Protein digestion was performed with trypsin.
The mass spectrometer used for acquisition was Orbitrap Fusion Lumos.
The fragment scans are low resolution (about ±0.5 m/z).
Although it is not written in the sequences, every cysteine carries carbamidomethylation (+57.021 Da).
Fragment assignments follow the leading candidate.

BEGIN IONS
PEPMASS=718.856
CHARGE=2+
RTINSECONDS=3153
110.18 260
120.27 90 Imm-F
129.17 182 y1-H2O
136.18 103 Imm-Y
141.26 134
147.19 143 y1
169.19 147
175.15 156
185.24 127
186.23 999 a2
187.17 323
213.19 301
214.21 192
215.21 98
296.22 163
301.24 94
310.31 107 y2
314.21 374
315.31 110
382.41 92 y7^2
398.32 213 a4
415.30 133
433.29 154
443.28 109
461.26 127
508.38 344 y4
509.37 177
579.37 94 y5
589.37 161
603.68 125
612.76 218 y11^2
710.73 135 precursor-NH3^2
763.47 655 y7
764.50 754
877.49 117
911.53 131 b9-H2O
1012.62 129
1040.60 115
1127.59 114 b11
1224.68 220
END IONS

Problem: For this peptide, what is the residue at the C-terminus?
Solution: K, that is, lysine.

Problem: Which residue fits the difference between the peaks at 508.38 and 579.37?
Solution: Gap: 70.99 | Match: alanine (A) | Residue mass: 71.04

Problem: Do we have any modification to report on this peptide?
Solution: No, nothing to report.

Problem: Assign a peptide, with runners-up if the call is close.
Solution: NVPDTFPSAPTYK
Reliability: 0.99

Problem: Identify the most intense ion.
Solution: The ion at m/z 186.23 is a2, corresponding to the first 2 residues (NV), charge 1+, minus CO.